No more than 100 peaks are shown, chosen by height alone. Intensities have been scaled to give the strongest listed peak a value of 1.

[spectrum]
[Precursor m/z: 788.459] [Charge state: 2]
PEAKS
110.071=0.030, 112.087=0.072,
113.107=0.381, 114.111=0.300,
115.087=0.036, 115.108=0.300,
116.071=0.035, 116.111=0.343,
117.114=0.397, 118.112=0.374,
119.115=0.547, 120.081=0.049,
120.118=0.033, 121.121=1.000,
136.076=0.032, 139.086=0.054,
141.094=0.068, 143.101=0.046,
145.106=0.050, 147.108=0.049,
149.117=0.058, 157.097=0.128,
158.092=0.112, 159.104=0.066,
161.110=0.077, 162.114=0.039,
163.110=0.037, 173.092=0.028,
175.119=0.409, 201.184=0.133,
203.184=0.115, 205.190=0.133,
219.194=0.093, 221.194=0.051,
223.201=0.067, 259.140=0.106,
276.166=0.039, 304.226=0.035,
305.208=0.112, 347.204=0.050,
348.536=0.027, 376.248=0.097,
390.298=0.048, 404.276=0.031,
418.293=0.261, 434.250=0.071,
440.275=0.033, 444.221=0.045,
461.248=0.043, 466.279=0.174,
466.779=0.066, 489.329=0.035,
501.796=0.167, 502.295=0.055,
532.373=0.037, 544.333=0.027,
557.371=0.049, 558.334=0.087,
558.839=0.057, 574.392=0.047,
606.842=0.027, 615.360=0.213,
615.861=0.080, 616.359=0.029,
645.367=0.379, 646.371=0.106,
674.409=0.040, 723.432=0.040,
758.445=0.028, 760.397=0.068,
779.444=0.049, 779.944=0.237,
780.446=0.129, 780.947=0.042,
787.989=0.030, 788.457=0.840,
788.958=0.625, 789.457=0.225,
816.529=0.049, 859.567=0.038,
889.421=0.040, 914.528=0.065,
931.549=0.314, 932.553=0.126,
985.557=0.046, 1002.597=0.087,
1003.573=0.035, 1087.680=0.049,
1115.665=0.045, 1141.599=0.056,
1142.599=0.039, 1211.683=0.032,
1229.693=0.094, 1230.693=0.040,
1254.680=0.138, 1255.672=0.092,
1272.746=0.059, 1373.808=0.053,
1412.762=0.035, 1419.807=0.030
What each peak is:
ion	m/z
R-NH3 immonium	112.087
reporter ion	113.107
reporter ion	114.111
reporter ion	115.108
reporter ion	116.111
reporter ion	117.114
reporter ion	118.112
reporter ion	119.115
reporter ion	120.118
reporter ion	121.121
y1-NH3+	158.092
internal AT	173.092
y1+	175.119
y2-NH3+	259.140
y2+	276.166
y3+	347.204
a1+	390.298
b1+	418.293
y4-NH3+	444.221
y4+	461.248
b5++	466.279
b5++ isotope	466.779
b6++	501.796
b6++ isotope	502.295
b2-NH3+	557.371
b7++	558.334
b7++ isotope	558.839
b2+	574.392
b8-NH3++	606.842
b8++	615.360
b8++ isotope	615.861
b8++ 2nd isotope	616.359
y6+	645.367
y6+ isotope	646.371
y7+	760.397
prec-H2O++	779.444
prec-NH3++	779.944
prec-NH3++ isotope	780.446
prec-NH3++ 2nd isotope	780.947
prec++	788.457
prec++ isotope	788.958
prec++ 2nd isotope	789.457
b4+	816.529
y8+	889.421
b5-NH3+	914.528
b5+	931.549
b5+ isotope	932.553
b6-NH3+	985.557
b6+	1002.597
a7+	1087.680
b7+	1115.665
y10-NH3+	1141.599
y10-NH3+ isotope	1142.599
b8-H2O+	1211.683
b8+	1229.693
b8+ isotope	1230.693
Call: [iTRAQ8plex]-LRLEDAINATR (prob. 0.99)
Elemental formula: C60[13C]7H118N21[15N]O21
Bond coverage: 10 of 10
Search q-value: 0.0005
Protein's organism: Phaeodactylum tricornutum
Neutral mass: 1574.903 Da
Order taken from the database: none

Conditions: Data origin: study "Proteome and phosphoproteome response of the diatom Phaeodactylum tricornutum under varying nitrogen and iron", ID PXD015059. The sample derives from Phaeodactylum tricornutum. The digest was prepared with trypsin. These spectra were measured on LTQ Orbitrap Velos.